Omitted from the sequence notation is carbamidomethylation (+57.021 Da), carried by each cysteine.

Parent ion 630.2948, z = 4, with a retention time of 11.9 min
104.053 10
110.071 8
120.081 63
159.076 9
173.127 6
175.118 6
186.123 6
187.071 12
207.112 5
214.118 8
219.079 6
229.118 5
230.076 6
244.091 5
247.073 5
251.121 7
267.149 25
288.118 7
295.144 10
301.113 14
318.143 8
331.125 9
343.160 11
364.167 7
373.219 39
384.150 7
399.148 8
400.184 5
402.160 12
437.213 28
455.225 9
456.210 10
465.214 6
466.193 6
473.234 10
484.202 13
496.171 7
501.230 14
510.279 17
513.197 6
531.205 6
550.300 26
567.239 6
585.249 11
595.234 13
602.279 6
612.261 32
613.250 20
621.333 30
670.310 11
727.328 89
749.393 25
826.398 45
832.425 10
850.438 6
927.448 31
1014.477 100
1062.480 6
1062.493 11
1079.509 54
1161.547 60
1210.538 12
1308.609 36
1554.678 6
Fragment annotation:
- 175.118: y1 +R
- 373.219: y3 +PT
- 510.279: y4 +H
- 670.310: y5 +C
- 727.328: y6 +G
- 364.167: y6^2+
- 826.398: y7 +V
- 927.448: y8 +T
- 1014.477: y9 +S
- 1161.547: y10 +F
- 1308.609: y11 +F
- 1554.678: y13 +DM
- 187.071: b2 +DA
- 437.213: b4 +LH
- 550.300: b5 +L
- 621.333: b6 +A
- 749.393: b7 +Q
- 850.438: b8 +T
- 1079.509: b10 +ND
- 1210.538: b11 +M
- 455.225: y8-18^2+
- 832.425: b8-18
- 1062.480: b10-17
- 159.076: a2
- 219.079: internal-DM-28
- 230.076: internal-ND
- 247.073: internal-DM
- 267.149: internal-FF-28
- 295.144: internal-FF
- 331.125: internal-TND
- 104.053: M immonium
- 110.071: H immonium
- 120.081: F immonium
Hits:
  DALHLAQTNDMFFSTVGCHPTR (99%)
PTMs: only the fixed ones
Error: -1.1 ppm
Explained intensity: 73%
Bond coverage: 18 of 21
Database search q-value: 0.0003
Residues whose order the peaks leave open: D1-A2, L3-H4, P20-T21

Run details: Deep-scale proteomes of cell line models used in SARS-CoV-2 research (Calu-3, Caco-2, ACE2-transfected A549, Vero E6) and proteome changes upon viral infection of Vero E6 cells, reanalysed here. Cell lysate digested and fractionated offline (about 48 fractions); fractions analysed by LC-MS/MS on an Orbitrap Fusion Lumos, processed with MaxQuant. The peptides come from proteins digested with trypsin. The peptides were measured on Orbitrap Fusion Lumos.